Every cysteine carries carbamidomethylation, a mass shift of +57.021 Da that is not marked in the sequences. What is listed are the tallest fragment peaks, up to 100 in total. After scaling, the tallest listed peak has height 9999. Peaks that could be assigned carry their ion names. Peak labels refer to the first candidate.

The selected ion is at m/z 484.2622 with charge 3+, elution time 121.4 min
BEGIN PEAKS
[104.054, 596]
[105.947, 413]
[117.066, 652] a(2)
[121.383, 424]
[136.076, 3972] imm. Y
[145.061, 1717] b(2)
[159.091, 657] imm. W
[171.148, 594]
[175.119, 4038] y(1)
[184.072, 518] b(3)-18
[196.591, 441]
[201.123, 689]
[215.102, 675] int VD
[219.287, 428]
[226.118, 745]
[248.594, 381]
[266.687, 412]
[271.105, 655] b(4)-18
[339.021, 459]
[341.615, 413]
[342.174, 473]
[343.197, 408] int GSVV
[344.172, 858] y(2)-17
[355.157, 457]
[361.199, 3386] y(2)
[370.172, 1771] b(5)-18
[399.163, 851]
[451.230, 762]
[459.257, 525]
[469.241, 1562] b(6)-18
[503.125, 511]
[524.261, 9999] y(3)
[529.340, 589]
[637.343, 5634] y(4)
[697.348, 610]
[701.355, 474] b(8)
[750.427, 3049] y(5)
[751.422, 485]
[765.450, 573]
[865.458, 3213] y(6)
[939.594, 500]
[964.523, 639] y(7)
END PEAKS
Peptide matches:
1. GSGSVVVDLLYWR (confidence 99%)
Modified residues: none
Calculated monoisotopic mass: 1449.7616 Da
Error: +2.2 ppm
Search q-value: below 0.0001
Protein: Isoform B of Reticulon-4 (Rtn4, Q99P72-5)
Location: 164-176
Species: Mus musculus

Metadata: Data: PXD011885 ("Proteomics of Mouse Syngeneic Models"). The sample was sourced from Mus musculus. The sample: strain: 4T1; tumor type: breast cancer; extract: membrane-enriched fraction. The peptides come from proteins digested with trypsin. For these measurements the instrument was Q Exactive and fragmentation was done by HCD.